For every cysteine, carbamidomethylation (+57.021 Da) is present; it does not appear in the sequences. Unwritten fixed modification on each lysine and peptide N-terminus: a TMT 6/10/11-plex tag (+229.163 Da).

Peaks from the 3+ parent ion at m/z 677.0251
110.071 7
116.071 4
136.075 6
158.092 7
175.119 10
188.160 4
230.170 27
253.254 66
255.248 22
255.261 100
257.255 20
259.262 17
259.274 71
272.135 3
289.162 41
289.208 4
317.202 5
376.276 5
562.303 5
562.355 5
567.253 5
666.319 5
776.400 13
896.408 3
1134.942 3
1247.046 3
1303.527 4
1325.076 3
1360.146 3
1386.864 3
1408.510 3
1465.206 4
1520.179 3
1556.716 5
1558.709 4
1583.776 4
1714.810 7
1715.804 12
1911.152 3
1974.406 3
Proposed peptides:
1. STGSVDKTEVYDGGR - 0.99
Calculated monoisotopic mass: 2028.0529 Da; Mass error: +0.3 ppm; Bond coverage: 8 of 14; Protein: Band 7 domain-containing protein (MGAL_10B070312, A0A8B6CV33); Species: Mytilus galloprovincialis; Precursor neutral mass: 2028.053 Da; Residues whose order the peaks leave open: T2-S4, V5-D6, T8-E9, Y11-D12
Interpreted peaks:
110.071 7 unknown
116.071 4 unknown
136.075 6 imm(Y)
158.092 7 y1-NH3
175.119 10 y1
188.160 4 unknown
230.170 27 cleaved tag
253.254 66 unknown
255.248 22 unknown
255.261 100 unknown
257.255 20 unknown
259.262 17 unknown
259.274 71 unknown
272.135 3 y3-NH3
289.162 41 y3
289.208 4 a1
317.202 5 b1
376.276 5 unknown
562.303 5 b4
562.355 5 unknown
567.253 5 y5
666.319 5 y6
776.400 13 b6
896.408 3 y8
1134.942 3 unknown
1247.046 3 unknown
1303.527 4 unknown
1325.076 3 unknown
1360.146 3 unknown
1386.864 3 unknown
1408.510 3 unknown
1465.206 4 unknown
1520.179 3 unknown
1556.716 5 unknown
1558.709 4 unknown
1583.776 4 unknown
1714.810 7 unknown
1715.804 12 unknown
1911.152 3 unknown
1974.406 3 unknown

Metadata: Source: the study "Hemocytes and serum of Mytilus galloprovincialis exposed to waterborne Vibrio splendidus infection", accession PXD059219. This sample is of Mytilus galloprovincialis origin. Experimental condition: run type: fraction series; material: hemocytes; tmt mix: 5 control and 5 Vibrio splendidus infected pools; fraction: high pH fraction 3. Digested with trypsin. Instrument for these spectra: LTQ Orbitrap Elite.